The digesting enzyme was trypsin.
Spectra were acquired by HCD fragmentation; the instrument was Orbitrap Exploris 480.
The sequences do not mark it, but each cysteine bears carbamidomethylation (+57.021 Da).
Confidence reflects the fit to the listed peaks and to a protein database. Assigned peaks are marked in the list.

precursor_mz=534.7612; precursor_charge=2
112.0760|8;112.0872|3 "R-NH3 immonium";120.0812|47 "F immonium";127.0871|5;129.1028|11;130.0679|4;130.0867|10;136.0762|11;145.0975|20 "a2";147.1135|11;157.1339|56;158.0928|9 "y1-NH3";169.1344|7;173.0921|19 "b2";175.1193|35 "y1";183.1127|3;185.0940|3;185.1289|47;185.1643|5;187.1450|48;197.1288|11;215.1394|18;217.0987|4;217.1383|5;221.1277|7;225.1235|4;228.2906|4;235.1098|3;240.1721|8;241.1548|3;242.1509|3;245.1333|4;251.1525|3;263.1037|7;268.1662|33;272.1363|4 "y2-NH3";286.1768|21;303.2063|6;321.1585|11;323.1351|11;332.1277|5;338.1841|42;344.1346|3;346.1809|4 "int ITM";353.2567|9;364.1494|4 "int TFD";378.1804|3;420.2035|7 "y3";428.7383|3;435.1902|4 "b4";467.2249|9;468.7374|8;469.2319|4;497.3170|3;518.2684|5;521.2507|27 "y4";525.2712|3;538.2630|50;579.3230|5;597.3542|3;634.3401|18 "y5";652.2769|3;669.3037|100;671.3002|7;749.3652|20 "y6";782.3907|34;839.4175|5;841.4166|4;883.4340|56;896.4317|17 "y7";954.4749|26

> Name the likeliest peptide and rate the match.
ATFDITMNR 99%
Looks chimeric with: LATLMAEYR (2+, m/z 534.28): 185.1289: b2, 286.1768: b3, 338.1841: y2, 467.2249: y3, 538.2630: y4, 669.3037: y5, 782.3907: y6, 883.4340: y7, 954.4749: y8